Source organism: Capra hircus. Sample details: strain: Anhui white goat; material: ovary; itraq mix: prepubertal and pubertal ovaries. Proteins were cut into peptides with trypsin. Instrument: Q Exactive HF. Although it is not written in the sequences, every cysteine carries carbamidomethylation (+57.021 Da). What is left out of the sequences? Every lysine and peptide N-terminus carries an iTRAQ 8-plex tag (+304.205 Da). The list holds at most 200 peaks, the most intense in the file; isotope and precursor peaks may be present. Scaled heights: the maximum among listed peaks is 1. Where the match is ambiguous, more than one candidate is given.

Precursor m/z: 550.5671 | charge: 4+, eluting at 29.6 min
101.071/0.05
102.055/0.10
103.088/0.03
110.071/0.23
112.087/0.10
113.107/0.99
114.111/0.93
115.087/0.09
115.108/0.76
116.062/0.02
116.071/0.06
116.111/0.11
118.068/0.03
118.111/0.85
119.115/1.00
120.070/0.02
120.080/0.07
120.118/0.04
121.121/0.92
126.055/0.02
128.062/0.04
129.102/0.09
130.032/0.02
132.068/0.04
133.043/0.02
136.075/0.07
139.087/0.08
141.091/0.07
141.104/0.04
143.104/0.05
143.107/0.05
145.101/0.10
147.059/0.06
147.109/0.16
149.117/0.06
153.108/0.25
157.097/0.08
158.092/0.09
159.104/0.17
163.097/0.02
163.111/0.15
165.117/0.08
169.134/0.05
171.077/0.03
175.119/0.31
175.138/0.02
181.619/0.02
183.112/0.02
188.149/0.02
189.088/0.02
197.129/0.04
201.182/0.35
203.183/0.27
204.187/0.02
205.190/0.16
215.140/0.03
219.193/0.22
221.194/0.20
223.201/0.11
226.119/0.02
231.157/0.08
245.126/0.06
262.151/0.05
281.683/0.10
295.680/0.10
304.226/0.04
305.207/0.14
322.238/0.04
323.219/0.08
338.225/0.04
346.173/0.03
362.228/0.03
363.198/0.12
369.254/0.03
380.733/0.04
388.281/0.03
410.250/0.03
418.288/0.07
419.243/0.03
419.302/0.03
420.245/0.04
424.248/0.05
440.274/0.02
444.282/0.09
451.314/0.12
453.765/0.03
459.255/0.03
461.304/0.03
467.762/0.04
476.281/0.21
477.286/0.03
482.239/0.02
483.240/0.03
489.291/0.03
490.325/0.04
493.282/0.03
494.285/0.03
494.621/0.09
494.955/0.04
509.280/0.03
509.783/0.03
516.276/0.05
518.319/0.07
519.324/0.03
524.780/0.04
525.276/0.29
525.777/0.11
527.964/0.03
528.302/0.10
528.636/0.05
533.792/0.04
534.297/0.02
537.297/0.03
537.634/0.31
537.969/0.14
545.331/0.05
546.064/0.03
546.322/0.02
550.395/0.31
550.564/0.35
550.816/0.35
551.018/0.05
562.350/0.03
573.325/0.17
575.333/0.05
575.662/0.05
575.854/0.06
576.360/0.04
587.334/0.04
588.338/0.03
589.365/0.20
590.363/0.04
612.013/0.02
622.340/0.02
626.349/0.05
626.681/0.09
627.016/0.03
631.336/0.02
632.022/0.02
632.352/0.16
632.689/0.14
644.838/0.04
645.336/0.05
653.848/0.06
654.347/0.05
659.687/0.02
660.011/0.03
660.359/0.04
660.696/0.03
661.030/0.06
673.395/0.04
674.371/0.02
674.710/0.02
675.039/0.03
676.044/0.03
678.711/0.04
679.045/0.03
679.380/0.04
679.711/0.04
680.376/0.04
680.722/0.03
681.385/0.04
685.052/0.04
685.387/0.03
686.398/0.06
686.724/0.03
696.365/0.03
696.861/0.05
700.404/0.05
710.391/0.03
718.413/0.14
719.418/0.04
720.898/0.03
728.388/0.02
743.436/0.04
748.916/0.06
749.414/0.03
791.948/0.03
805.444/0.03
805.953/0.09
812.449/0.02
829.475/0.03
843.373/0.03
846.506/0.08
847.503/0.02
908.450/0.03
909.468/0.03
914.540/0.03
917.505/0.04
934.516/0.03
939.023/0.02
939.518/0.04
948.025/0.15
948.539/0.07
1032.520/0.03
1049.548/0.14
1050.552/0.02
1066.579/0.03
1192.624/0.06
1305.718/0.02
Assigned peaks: [(175.119, "y1"), (262.151, "y2"), (363.198, "y3"), (476.281, "y4"), (589.365, "y5"), (718.413, "y6"), (575.854, "y7²⁺"), (748.916, "y11²⁺"), (805.444, "y12²⁺"), (537.297, "y12³⁺"), (461.304, "b1"), (231.157, "b1²⁺"), (295.680, "b2²⁺"), (380.733, "b4²⁺"), (424.248, "b5²⁺"), (934.516, "b6"), (467.762, "b6²⁺"), (1049.548, "b7"), (525.276, "b7²⁺"), (494.621, "b8³⁺"), (805.953, "b9²⁺"), (537.634, "b9³⁺"), (575.333, "b10³⁺"), (158.092, "y1-NH3"), (245.126, "y2-NH3"), (346.173, "y3-NH3"), (459.255, "y4-NH3"), (700.404, "y6-H2O"), (573.325, "b2-NH3"), (743.436, "b4-NH3"), (829.475, "b5-H2O"), (917.505, "b6-NH3"), (1032.520, "b7-NH3"), (516.276, "b7-H2O²⁺"), (562.350, "a2"), (546.064, "parent-H2O⁴⁺"), (550.564, "parent⁴⁺"), (102.055, "imm E"), (112.087, "imm R-NH3"), (113.107, "reporter"), (114.111, "reporter"), (115.108, "reporter"), (116.111, "reporter"), (118.111, "reporter"), (119.115, "reporter"), (120.118, "reporter"), (121.121, "reporter"), (477.286, "y4 13C"), (494.955, "b8³⁺ 13C"), (525.777, "b7²⁺ 13C"), (537.969, "b9³⁺ 13C"), (550.816, "parent⁴⁺ 13C"), (575.662, "b10³⁺ 13C"), (576.360, "y7²⁺ 13C"), (590.363, "y5 13C"), (719.418, "y6 13C"), (749.414, "y11²⁺ 13C"), (1050.552, "b7 13C")]
First choice: REIGSSDKEILTSR
Chance of being right: 99%
Calculated monoisotopic mass: 2198.2480 Da | Error: -4.0 ppm | Intensity explained: 55% | Backbone bonds with an ion: 13 of 13 | Measured neutral mass: 2198.239 Da